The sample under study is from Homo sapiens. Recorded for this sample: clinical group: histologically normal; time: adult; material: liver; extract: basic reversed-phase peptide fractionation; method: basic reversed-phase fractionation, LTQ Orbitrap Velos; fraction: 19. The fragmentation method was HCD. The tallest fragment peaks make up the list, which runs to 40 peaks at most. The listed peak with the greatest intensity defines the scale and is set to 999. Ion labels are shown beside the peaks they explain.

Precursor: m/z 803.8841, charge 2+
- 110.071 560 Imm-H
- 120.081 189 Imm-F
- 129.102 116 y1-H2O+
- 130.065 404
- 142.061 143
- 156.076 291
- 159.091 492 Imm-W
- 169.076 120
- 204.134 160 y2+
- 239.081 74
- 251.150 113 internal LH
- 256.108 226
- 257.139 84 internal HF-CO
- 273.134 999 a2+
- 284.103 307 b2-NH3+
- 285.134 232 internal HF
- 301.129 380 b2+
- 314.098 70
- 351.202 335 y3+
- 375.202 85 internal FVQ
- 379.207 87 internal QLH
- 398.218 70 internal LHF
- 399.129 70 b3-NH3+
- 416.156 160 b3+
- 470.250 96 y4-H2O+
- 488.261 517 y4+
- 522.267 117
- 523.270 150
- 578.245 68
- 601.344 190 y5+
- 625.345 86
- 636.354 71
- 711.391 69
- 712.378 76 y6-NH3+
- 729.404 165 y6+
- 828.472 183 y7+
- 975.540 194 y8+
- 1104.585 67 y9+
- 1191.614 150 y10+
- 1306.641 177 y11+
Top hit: NWDSEFVQLHFGK, 99%
Mods: none | Molecular formula: C75H103N19O21 | Precursor error: -2.5 ppm | Bond coverage: 10 of 12 | Protein match: Electrogenic aspartate/glutamate antiporter SLC25A13, mitochondrial (SLC25A13, Q9UJS0)